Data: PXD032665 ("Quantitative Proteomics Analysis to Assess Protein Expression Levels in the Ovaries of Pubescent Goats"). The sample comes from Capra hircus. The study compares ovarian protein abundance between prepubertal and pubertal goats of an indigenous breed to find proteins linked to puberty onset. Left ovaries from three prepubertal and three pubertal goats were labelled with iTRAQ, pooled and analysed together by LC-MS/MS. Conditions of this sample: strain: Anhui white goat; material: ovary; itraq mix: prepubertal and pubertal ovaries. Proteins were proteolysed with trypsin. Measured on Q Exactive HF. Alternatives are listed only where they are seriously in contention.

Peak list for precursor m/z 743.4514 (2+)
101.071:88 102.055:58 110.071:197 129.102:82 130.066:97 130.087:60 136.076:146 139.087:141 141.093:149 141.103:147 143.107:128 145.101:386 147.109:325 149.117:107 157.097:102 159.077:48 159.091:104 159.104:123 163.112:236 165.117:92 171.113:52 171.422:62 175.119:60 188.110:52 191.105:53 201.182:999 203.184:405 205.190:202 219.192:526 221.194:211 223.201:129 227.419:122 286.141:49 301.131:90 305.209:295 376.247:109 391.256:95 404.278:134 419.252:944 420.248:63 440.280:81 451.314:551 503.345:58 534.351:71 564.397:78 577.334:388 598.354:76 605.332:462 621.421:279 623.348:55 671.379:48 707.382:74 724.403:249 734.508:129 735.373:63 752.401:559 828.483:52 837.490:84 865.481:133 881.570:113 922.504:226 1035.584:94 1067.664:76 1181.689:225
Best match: [+304.2054]-NWFIGLK[+304.2054]
Est. probability: 0.99
Mods: an iTRAQ 8-plex tag on the N-terminus and an iTRAQ 8-plex tag on K7
Monoisotopic mass: 1484.8965 Da
Matched intensity: 42%
Source protein: Fibroblast growth factor (FGF1, A0A1I9RZV3)
Residues whose order the peaks leave open: none
Peak identities: 419.25 (b(1)); 752.40 (b(3)); 451.31 (y(1)); 605.33 (b(2)); 577.33 (a(2)); 305.21 (intact tag); 621.42 (y(3)); 724.40 (a(3)); 922.50 (b(5)); 865.48 (b(4)); 734.51 (y(4)); 881.57 (y(5)); 159.09 (immonium W); 391.26 (a(1)); 1035.58 (b(6)); 837.49 (a(4)); 564.40 (y(2)); 1067.66 (y(6)); 735.37 (b(3)-NH3)